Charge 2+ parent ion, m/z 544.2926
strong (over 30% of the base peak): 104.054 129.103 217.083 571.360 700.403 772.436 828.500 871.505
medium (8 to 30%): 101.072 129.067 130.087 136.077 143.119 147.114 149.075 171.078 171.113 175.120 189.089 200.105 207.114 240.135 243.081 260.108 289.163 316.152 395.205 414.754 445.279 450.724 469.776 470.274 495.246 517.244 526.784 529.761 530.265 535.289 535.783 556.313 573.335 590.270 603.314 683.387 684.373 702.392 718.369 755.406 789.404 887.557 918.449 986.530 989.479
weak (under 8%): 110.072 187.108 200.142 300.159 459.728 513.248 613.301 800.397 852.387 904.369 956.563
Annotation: Imm-Q = 101.07, y1-H2O = 129.10, y1-NH3 = 130.09, y1 = 147.11, a2 = 189.09, b2 = 217.08, b3 = 316.15, y4 = 445.28, prec-H2O++ = 535.29, prec-NH3++ = 535.78, y5-NH3 = 556.31, y5 = 573.34, y6-NH3 = 684.37, y7-NH3 = 755.41, y7 = 772.44, y8 = 871.51, y9 = 986.53
Proposed sequence: TDVAQQNALK
Match probability: 0.99
Mods: none | Chemical formula: C45H78N14O17 | Calculated monoisotopic mass: 1086.5669 Da | Precursor mass error: +3.4 ppm | Bonds covered: 6 of 9 | From protein: ATPase involved in chromosome partitioning (DEACI_0310, A0A8S0W5B9) | Location: 633-642 | Neutral mass: 1086.571 Da | Residues whose order the peaks leave open: A4-Q5, N7-L9

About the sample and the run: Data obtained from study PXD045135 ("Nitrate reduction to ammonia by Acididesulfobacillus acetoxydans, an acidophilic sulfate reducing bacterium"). The sample was prepared from Acididesulfobacillus acetoxydans. The digestion used trypsin. The measurements used Orbitrap Exploris 480 as the mass spectrometer and HCD for fragmentation.